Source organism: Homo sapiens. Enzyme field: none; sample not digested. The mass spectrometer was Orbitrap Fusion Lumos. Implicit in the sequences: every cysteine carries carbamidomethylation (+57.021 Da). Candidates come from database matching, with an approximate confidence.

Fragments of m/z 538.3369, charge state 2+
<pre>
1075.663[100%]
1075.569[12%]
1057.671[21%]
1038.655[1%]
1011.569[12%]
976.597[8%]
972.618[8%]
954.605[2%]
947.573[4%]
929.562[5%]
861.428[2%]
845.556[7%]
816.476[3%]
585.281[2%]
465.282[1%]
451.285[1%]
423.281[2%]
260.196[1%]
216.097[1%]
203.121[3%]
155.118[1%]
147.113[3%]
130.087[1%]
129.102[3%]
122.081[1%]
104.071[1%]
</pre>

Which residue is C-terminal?
Lysine, i.e. K.

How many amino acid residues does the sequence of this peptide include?
Its length is 9 residues.

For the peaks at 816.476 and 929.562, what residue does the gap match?
The residue matching the gap of 113.086 is leucine or isoleucine (L/I), residue mass 113.084.

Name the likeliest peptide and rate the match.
{"VMSKRTILK": "99%"}

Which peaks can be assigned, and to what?
y1	147.113
y2	260.196
y7	845.556
y7^2	423.281
y8	976.597
b7	816.476
b8	929.562
b8^2	465.282
y1-H2O	129.102
y1-NH3	130.087
a2	203.121
prec	1075.663

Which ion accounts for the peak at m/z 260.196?
The signal at m/z 260.196 corresponds to y2, namely the last 2 residues (LK), charge 1+.

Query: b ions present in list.
b7 and b8.

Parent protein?
Large ribosomal subunit protein mL42 (MRPL42, Q9Y6G3), residues 9 to 17.

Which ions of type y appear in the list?
y1, y2, y7 and y8.